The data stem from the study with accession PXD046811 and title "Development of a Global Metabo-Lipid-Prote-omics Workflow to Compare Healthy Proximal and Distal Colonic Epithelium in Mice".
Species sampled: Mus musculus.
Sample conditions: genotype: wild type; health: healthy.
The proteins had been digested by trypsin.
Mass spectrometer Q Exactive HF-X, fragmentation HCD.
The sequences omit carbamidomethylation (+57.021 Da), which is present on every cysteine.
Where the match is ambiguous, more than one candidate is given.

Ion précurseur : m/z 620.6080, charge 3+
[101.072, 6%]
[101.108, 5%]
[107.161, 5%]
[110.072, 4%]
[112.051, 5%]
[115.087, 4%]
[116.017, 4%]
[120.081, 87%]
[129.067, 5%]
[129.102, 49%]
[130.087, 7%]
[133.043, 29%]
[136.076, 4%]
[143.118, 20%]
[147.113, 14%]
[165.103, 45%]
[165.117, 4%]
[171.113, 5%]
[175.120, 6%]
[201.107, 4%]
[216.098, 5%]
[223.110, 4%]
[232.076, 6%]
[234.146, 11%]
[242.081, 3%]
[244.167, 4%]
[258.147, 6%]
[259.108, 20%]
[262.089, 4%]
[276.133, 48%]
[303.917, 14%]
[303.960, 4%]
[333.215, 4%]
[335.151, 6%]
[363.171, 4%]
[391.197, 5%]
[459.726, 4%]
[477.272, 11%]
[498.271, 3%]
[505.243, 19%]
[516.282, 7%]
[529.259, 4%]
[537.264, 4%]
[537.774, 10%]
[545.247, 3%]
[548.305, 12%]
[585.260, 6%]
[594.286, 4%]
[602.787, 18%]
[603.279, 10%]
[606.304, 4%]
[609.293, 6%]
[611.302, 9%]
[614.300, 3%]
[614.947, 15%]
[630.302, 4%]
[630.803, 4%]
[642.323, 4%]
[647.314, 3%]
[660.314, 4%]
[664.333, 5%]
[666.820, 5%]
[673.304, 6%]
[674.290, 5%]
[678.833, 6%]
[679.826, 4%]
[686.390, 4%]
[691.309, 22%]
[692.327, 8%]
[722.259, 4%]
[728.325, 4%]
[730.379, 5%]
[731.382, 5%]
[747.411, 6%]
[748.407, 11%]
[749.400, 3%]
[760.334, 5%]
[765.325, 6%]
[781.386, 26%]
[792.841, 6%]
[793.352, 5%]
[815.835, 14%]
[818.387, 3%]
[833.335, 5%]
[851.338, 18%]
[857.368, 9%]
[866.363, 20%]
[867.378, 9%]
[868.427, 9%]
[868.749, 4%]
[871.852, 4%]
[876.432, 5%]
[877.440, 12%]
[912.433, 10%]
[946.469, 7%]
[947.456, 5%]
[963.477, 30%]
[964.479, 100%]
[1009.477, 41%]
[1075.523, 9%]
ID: KTTCEACPMGYREEK, 0.99
PTMs: only the fixed ones
Monoisotopic mass: 1858.8012 Da
Precursor error: +0.5 ppm
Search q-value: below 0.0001
Measured neutral mass: 1858.802 Da
Peak identities: 147.113 = y1+ | 781.386 = y6+ | 391.197 = y6++ | 912.433 = y7+ | 1009.477 = y8+ | 505.243 = y8++ | 585.260 = y9++ | 765.325 = y12++ | 815.835 = y13++ | 866.363 = y14++ | 691.309 = b6+ | 851.338 = b7+ | 728.325 = b12++ | 792.841 = b13++ | 857.368 = b14++ | 129.102 = y1-H2O+ | 130.087 = y1-NH3+ | 258.147 = y2-H2O+ | 673.304 = b6-H2O+ | 674.290 = b6-NH3+ | 833.335 = b7-H2O+ | 101.108 = a1+ | 133.043 = imm. C(cam) | 136.076 = imm. Y
Probable second peptide in the scan: FQSEQAAGSVSK, charge 2, m/z 619.80; its peaks: 234.146 = y2+ | 276.133 = b2+ | 333.215 = y3+ | 477.272 = y5+ | 548.305 = y6+ | 963.477 = y10+